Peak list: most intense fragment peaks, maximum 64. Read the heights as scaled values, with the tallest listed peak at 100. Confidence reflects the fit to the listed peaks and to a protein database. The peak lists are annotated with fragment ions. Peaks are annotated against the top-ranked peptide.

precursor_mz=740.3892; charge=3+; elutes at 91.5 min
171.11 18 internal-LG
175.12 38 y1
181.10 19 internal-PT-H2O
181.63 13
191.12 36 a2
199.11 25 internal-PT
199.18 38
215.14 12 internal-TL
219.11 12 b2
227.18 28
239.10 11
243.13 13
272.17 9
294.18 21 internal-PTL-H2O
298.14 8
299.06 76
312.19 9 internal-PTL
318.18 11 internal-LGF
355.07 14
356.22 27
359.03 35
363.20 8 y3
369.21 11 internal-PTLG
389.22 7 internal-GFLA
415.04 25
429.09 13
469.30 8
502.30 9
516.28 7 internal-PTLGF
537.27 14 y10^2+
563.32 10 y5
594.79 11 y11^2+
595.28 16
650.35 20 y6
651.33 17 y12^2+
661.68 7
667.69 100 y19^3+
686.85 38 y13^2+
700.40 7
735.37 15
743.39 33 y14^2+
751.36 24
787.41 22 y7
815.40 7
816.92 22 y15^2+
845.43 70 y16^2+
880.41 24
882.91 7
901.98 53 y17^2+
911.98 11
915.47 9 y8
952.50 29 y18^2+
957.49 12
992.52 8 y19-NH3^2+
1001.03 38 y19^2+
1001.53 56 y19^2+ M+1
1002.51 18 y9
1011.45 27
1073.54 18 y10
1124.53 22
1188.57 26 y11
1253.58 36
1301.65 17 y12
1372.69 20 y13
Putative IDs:
* AFPTLGFLALDASQHSSLSTR [0.99]
Modifications: none
Elemental formula: C99H155N27O31
Backbone bonds with an ion: 17 of 20
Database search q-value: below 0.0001
Neutral mass: 2218.146 Da
Residues the ladder does not order: A1-F2, S17-L18, S19-T20

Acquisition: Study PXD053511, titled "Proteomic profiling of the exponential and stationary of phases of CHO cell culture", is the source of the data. The sample comes from Cricetulus griseus. Recorded for this sample: strain: CHO-K1GS (non-antibody producing); material: cell pellet; medium: CD FortiCHO with 4 mM L-glutamine; treatment: cycloheximide before harvest; dose: 100 µg/ml for 5 min; time: 96 h (exponential phase). The digestion used trypsin. Run on Orbitrap Eclipse, fragmented with HCD.